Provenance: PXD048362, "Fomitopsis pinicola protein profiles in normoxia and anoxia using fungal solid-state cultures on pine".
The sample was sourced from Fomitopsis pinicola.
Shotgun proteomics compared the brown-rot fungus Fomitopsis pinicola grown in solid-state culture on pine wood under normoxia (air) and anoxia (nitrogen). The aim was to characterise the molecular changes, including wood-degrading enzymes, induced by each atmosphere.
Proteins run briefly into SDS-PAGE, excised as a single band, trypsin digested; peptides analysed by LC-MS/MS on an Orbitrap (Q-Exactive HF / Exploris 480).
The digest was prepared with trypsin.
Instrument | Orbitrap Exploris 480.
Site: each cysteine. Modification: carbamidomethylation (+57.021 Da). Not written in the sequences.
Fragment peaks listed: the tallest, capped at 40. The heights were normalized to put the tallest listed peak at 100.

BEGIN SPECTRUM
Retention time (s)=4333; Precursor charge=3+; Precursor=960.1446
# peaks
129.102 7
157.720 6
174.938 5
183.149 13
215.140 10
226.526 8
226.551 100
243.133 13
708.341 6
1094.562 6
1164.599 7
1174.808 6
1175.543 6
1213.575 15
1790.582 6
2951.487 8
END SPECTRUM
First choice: LEPLPGCVTEDNPAKYEVVTAGEYVK
Match confidence: possible, 60%
Measured neutral mass: 2877.412 Da
What each peak is: y10 (1094.56), y22 2+ (1213.58), b2 (243.13), y1-H2O (129.10), a2 (215.14)